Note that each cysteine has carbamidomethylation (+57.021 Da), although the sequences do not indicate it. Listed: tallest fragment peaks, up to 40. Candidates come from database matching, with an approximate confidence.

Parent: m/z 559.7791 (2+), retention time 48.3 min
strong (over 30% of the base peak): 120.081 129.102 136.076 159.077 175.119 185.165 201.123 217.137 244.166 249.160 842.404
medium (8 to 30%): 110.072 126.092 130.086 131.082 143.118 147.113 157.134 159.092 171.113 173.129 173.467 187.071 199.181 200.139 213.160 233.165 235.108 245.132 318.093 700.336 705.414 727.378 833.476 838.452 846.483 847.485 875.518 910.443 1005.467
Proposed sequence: LYDEYFIR
Confidence in the match: very strong, 99%
Mods: none; Chemical formula: C54H75N11O15; Bond coverage: 4 of 7
Fragment annotation: 120.081 -> F immonium, 136.076 -> Y immonium, 175.119 -> y1, 249.160 -> a2, 727.378 -> y5, 842.404 -> y6, 1005.467 -> y7

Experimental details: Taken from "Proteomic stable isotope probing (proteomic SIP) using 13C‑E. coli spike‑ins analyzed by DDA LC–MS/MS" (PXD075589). Conditions of this sample: organism: mouse gut microbiome with Escherichia coli spike-in; material: feces peptides spiked with E. coli peptides; treatment: 13C-labeled E. coli peptide spike-in; dose: 2 atom% 13C. The sample was digested using trypsin. Instrument and fragmentation method: Orbitrap Fusion, HCD.